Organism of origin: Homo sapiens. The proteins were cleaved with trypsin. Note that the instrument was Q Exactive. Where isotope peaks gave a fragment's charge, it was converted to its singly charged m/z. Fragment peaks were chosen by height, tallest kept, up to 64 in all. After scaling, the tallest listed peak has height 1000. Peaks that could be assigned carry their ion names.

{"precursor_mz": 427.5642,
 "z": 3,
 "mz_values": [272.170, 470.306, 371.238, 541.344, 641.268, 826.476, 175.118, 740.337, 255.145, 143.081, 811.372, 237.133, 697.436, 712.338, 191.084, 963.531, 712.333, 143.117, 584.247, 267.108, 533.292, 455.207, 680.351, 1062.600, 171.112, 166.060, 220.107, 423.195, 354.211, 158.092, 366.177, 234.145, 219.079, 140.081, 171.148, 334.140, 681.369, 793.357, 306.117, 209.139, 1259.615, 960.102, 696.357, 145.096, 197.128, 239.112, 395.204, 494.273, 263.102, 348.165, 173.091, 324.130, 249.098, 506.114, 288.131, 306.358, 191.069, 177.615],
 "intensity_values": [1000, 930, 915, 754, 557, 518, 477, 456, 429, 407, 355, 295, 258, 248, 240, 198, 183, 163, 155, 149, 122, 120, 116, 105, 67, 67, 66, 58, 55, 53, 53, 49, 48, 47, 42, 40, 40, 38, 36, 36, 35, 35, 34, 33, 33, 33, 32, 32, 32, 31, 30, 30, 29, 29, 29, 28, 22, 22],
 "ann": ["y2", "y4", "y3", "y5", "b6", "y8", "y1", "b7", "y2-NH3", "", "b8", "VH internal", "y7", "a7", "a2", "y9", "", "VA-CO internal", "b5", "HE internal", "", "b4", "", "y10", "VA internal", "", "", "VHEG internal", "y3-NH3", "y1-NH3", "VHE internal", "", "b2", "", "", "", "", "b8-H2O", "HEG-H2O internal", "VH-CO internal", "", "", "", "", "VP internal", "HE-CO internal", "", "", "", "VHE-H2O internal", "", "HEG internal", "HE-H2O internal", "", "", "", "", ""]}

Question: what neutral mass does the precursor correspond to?
From (m/z − 1.00728) × 3 we get 1279.671 Da.

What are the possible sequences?
SMVHEGVAVVPR
Certainty: 99%
Could also be: none found

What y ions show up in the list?
y1, y2, y3, y4, y5, y7, y8, y9 and y10.

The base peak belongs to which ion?
m/z 272.170 is assigned as y2, that is, the last 2 residues (PR), charge 1+.